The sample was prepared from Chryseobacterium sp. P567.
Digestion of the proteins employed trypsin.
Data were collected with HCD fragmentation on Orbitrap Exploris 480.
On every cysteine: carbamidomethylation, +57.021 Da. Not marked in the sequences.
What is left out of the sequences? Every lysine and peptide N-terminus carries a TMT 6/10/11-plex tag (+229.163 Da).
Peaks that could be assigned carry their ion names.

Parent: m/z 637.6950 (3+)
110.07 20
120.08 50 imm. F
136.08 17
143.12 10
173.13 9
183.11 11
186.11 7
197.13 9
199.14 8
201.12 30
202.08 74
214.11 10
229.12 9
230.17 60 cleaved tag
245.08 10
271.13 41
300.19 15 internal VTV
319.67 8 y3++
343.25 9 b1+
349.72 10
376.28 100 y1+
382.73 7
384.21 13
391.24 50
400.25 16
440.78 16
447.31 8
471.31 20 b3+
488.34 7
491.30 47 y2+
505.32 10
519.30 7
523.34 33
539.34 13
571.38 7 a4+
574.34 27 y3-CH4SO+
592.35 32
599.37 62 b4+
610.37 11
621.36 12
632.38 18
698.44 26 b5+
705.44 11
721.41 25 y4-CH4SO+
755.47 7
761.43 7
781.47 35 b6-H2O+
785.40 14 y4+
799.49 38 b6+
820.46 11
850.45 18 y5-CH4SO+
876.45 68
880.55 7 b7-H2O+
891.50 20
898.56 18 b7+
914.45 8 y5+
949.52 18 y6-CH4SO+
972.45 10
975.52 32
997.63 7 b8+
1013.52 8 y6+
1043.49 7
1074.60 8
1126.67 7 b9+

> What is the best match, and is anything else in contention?
LGAQVTVVEFM(ox)DK [confident]